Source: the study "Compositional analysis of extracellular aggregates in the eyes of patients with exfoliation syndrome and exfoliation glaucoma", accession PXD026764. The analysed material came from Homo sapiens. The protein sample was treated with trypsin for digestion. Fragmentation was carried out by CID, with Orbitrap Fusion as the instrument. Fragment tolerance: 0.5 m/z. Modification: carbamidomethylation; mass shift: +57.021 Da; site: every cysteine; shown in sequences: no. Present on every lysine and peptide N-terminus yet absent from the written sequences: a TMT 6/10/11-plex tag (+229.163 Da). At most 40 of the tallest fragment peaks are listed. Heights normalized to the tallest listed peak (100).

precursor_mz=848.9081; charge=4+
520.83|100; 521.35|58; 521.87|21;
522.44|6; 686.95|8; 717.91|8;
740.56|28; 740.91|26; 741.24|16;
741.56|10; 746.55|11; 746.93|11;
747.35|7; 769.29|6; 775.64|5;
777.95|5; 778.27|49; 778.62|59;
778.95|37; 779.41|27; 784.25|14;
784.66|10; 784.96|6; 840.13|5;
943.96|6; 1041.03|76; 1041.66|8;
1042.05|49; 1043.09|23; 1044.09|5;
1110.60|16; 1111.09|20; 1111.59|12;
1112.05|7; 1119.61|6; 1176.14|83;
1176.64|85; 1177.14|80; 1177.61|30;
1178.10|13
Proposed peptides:
* CAVCEAPAQAVAVHSQDQSIPPCPQTWR, probability 60%
Observed mass: 3391.603 Da
Annotation: 521.35 [y8++]; 769.29 [y20+++]; 1041.66 [y8+]; 1111.09 [b19-H2O++]; 1176.64 [b20++]